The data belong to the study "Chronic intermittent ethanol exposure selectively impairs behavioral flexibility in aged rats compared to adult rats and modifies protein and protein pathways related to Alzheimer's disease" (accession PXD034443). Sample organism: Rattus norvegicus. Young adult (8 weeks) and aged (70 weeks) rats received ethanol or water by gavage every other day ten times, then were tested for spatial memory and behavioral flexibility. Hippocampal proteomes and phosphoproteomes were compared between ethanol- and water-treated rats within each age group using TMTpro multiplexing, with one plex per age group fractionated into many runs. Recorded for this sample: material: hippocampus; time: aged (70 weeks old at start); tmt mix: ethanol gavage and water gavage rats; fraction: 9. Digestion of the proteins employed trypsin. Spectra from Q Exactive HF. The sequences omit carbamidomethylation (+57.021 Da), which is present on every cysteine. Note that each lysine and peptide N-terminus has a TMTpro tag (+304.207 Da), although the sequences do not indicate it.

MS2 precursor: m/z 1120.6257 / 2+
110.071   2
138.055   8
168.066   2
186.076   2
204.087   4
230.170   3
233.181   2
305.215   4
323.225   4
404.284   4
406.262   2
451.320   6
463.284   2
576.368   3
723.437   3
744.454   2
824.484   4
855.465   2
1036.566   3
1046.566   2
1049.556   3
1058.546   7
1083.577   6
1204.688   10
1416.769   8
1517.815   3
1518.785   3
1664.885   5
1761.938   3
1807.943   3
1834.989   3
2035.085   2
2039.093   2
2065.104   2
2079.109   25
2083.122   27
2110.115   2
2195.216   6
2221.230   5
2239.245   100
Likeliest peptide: TGLFTPDLAFEATVK + a sodium ion in place of a proton (+21.982 Da) (site open)
Estimated confidence: highly likely
Neutral mass: 2239.237 Da
Peak annotations:
- 305.215: whole tag
- 406.262: b1
- 451.320: y1
- 463.284: b2
- 576.368: b3
- 723.437: b4
- 824.484: b5
- 1036.566: b7
- 1204.688: y8
- 1416.769: y10
- 1517.815: y11
- 1518.785: b11
- 1664.885: y12
- 1834.989: y14